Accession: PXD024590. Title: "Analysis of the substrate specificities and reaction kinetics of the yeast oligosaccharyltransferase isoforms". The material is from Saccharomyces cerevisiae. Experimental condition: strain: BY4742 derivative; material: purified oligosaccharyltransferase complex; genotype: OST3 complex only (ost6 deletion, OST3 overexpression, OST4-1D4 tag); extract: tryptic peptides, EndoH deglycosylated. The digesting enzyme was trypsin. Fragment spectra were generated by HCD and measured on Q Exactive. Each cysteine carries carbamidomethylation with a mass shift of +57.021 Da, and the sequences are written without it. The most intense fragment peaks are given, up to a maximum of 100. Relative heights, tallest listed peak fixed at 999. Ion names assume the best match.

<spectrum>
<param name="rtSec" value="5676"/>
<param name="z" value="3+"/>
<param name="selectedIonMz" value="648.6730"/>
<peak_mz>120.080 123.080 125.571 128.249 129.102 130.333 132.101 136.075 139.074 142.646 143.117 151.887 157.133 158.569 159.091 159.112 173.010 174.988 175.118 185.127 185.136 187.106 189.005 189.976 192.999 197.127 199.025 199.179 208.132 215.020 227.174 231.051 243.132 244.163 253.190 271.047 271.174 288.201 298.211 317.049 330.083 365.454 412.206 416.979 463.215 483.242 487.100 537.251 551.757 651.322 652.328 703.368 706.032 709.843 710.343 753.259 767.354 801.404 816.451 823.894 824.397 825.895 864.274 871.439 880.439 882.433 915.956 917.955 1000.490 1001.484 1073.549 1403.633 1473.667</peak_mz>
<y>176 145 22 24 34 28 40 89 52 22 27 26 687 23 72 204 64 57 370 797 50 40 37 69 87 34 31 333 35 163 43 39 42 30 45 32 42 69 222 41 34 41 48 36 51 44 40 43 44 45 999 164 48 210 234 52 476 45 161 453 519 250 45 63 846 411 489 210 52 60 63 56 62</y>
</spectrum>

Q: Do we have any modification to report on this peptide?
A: No, none to report.

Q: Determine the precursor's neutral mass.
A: In daltons, 1942.997, from (m/z − 1.00728) × 3.

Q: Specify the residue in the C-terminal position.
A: Arginine, written R.

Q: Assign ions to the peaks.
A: Imm-F at 120.080; Imm-Y at 136.075; a2+ at 157.133; Imm-W at 159.091; y1+ at 175.118; b2+ at 185.127; int. LI-CO at 199.179; int. LI at 227.174; y2-NH3+ at 271.174; y2+ at 288.201; b3+ at 298.211; y9++ at 652.328; y10++ at 709.843; y10++ isotope at 710.343; y11++ at 767.354; y12++ at 823.894; y12++ isotope at 824.397; y6+ at 871.439; y13++ at 880.439; y14++ at 915.956; y7+ at 1000.490; y7+ isotope at 1001.484; b9+ at 1073.549

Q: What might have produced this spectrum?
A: {"LALIDDFREAYYWLR": 0.99}

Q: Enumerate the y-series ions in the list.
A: y1, y2, y6, y7, y9, y10, y11, y12, y13 and y14.